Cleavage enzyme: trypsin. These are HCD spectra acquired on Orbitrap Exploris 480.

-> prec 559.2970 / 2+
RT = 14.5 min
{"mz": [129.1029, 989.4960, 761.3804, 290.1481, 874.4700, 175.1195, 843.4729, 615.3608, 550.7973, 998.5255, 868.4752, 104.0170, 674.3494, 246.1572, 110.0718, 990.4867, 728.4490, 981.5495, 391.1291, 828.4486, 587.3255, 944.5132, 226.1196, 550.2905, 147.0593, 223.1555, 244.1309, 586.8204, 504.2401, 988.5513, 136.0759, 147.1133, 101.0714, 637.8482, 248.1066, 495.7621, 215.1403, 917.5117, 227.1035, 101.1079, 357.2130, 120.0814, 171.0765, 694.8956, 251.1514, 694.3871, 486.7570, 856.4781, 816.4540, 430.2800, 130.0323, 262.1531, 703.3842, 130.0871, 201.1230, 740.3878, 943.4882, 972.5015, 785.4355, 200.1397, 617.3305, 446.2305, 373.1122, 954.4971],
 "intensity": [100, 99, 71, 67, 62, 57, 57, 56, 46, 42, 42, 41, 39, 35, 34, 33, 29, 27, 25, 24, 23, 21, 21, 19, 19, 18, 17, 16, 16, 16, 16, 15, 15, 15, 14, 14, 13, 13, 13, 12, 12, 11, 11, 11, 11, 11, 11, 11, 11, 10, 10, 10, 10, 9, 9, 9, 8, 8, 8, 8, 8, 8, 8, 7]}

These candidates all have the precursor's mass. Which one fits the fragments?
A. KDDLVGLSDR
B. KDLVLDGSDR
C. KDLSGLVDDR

Answer: C

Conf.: 99%
Matched peaks: y1 = 175.1195 | y2 = 290.1481 | y4 = 504.2401 | y5 = 617.3305 | y6 = 674.3494 | y7 = 761.3804 | y8 = 874.4700 | y9 = 989.4960 | b2 = 244.1309 | b3 = 357.2130 | b8 = 828.4486 | b9 = 943.4882 | b2-H2O = 226.1196 | b2-NH3 = 227.1035 | a1 = 101.1079 | precursor-H2O++ = 550.2905